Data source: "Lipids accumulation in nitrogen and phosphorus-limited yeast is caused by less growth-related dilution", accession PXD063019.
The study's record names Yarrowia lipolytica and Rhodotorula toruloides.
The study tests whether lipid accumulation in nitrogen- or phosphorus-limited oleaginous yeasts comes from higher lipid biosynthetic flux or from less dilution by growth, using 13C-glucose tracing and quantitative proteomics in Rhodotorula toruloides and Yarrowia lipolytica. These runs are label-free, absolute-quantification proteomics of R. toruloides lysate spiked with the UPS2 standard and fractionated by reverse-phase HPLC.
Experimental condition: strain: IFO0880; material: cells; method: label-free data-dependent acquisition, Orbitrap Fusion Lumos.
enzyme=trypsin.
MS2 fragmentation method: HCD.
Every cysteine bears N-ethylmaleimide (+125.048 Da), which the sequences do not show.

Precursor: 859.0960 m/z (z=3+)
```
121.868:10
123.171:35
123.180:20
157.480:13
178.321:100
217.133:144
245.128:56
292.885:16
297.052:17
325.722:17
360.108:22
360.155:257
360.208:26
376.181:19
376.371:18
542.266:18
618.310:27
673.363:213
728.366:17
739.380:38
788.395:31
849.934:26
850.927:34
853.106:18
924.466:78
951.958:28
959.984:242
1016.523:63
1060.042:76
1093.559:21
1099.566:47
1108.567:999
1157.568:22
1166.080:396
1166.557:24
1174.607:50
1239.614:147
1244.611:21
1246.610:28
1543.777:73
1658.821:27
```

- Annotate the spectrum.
  217.133 = a2, 245.128 = b2, 360.155 = b3, 673.363 = y7, 728.366 = b7, 739.380 = y22 3+, 788.395 = y8, 850.927 = y17 2+, 924.466 = y18 2+, 951.958 = b18 2+, 959.984 = y19 2+, 1016.523 = y20 2+, 1060.042 = y21 2+, 1099.566 = y22-H2O 2+, 1108.567 = y22 2+, 1157.568 = b23 2+, 1166.080 = y23 2+, 1174.607 = y12, 1239.614 = y24 2+

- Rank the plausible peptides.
  PFDPSIAFSARPDSSVLDGPGLSSR, very strong, 99%